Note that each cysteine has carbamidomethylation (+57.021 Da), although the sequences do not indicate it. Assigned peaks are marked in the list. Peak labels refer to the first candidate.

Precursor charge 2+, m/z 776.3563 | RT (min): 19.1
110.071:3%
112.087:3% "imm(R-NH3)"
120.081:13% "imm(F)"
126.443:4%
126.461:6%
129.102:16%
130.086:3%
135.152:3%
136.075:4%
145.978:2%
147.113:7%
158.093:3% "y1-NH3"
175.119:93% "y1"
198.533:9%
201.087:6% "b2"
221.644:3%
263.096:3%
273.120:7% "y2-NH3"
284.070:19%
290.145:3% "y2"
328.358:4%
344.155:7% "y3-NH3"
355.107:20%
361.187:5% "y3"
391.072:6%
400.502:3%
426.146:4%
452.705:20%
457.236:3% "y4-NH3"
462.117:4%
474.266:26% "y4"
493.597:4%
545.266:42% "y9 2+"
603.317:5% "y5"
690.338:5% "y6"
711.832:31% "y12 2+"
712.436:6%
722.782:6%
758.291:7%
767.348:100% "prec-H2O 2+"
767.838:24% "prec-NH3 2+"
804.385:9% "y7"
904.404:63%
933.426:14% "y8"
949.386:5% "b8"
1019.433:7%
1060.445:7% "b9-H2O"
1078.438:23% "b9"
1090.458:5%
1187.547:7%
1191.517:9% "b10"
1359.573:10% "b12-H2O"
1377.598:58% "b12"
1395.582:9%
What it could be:
  EAFDRENSELADR (confidence 99%)
Modifications: none
Elemental formula: C63H98N20O26
Calculated monoisotopic mass: 1550.6961 Da
Matched intensity: 67%
Cleavages seen: 11 of 12
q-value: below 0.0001
Species: Sordaria macrospora
Precursor neutral mass: 1550.698 Da

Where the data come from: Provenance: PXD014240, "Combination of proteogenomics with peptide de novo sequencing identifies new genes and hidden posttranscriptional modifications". Species: Sordaria macrospora. Recorded for this sample: strain: R19027 (wild type); genotype: wild type; genome: PRJNA391581; material: mycelium; time: 7 days; medium: BMM liquid medium; method: trypsin digestion, pH 8. Digested with trypsin.